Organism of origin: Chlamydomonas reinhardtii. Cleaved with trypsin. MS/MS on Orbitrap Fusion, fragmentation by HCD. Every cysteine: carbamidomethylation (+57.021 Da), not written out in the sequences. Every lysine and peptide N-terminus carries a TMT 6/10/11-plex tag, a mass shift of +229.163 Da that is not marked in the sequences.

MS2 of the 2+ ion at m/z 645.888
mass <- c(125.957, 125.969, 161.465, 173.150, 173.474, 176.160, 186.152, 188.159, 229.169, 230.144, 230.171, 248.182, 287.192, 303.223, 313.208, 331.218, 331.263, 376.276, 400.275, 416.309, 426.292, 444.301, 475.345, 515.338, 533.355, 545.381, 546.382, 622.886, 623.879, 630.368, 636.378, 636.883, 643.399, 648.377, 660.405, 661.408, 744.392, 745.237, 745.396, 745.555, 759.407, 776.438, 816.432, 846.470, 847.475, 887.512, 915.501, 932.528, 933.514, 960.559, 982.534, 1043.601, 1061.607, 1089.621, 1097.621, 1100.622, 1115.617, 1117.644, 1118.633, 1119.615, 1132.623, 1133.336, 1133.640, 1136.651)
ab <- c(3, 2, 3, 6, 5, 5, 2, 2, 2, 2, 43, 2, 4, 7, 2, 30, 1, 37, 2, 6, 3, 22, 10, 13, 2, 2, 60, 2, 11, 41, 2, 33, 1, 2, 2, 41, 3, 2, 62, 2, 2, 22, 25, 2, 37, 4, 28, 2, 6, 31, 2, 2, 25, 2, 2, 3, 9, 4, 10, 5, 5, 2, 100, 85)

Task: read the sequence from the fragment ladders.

With a charge of 2+, the precursor at m/z 645.888 amounts to 1289.761 Da as a neutral molecule.

Stepping through the y ions from the C-terminus, beginning from water plus a proton (19.018):
y1 376.276: +357.258 = K(+229.16)
y2 475.345: +99.069 = V
y3 546.382: +71.037 = A
y4 661.408: +115.026 = D
y5 776.438: +115.030 = D
y6 847.475: +71.037 = A
y7 960.559: +113.084 = L/I
Spacing between the final y ion and MH+: 330.21 = T with the terminal +229.16

Reading the b ions from the N-terminus, with a proton (1.007) as the start:
b1 331.218: +330.211 = T with the terminal +229.16
b2 444.301: +113.083 = L/I
b3 515.338: +71.037 = A
b4 630.368: +115.030 = D
b5 745.396: +115.028 = D
b6 816.432: +71.036 = A
b7 915.501: +99.069 = V
Going from the last b ion to the whole peptide (MH+ minus water): 357.26 = K(+229.16)

TIADDAVK, calculated mass 1289.760 Da, is the peptide that was matched. Caveat: nothing in these steps tells L from I.

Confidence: near certain
Annotation: 230.171 = tag ion | 303.223 = a_1 | 331.218 = b_1 | 376.276 = y_1 | 416.309 = a_2 | 426.292 = b_2-H2O | 444.301 = b_2 | 475.345 = y_2 | 515.338 = b_3 | 546.382 = y_3 | 630.368 = b_4 | 636.883 = precursor-H2O++ | 643.399 = y_4-H2O | 661.408 = y_4 | 745.396 = b_5 | 759.407 = y_5-NH3 | 776.438 = y_5 | 816.432 = b_6 | 847.475 = y_6 | 887.512 = a_7 | 915.501 = b_7 | 960.559 = y_7